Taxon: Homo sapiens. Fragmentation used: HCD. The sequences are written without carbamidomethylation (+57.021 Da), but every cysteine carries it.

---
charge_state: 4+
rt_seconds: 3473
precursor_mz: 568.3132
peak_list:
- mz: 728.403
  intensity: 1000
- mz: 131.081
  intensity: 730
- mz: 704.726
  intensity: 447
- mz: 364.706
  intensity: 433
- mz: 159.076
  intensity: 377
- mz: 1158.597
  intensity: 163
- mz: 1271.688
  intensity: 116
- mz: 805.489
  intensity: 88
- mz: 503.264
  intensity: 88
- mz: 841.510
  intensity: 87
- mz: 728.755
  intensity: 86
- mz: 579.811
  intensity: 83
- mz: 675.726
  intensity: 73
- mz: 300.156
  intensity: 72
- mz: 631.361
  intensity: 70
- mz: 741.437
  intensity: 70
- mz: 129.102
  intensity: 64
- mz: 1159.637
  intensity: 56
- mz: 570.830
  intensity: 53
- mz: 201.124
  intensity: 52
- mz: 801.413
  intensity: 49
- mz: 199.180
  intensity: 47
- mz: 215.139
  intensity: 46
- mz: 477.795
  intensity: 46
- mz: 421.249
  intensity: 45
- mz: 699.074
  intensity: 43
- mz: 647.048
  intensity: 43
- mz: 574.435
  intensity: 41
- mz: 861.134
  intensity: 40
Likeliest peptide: SASSTNLKDILADLIPKEQAR (high, 90%)
Theoretical neutral mass: 2269.2278 Da; Mass error: -1.8 ppm; Intensity explained: 78%; Organism: Homo sapiens; Observed mass: 2269.224 Da; Order taken from the database: S1-A2, S4-K8, D9-L11, A12-D13, E18-R21
Fragment ions: 131.081 a2 | 159.076 b2 | 300.156 int. LAD | 364.706 y6++ | 421.249 y7++ | 477.795 y8++ | 503.264 y4 | 570.830 y10++ | 631.361 y5 | 675.726 y18+++ | 704.726 y19+++ | 728.403 y6 | 741.437 y13++ | 841.510 y7